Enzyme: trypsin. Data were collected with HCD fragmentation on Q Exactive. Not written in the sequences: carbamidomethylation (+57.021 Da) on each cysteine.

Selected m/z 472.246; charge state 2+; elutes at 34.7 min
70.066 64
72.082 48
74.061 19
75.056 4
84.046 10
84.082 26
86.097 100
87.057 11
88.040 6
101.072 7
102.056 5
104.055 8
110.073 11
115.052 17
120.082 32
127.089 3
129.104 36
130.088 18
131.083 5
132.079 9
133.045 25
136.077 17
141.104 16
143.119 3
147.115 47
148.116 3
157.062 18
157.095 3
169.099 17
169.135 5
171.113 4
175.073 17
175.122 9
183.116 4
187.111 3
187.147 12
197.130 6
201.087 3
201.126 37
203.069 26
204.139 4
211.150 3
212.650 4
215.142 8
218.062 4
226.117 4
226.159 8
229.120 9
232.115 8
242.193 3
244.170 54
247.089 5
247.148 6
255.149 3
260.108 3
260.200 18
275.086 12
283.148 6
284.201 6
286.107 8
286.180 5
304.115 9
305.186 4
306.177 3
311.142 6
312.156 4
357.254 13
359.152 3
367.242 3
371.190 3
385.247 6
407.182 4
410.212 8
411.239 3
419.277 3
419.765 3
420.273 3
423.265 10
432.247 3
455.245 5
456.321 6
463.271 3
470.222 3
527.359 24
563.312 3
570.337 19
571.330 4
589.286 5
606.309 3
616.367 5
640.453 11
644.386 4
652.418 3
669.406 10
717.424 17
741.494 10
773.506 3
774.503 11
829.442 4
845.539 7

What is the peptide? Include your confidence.
GGCVFYLK (confidence 0.99)

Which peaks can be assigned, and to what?
| m/z | ion |
|---|---|
| 72.082 | imm V |
| 84.082 | imm K-17 |
| 86.097 | imm L/I |
| 87.057 | a2 |
| 115.052 | b2 |
| 120.082 | imm F |
| 129.104 | y1-18 |
| 130.088 | y1-17 |
| 133.045 | imm C(cam) |
| 136.077 | imm Y |
| 147.115 | y1 |
| 148.116 | y1+i |
| 247.089 | a3 |
| 260.200 | y2 |
| 275.086 | b3 |
| 407.182 | internal CVF |
| 410.212 | internal VFY |
| 423.265 | y3 |
| 570.337 | y4 |
| 669.406 | y5 |
| 829.442 | y6 |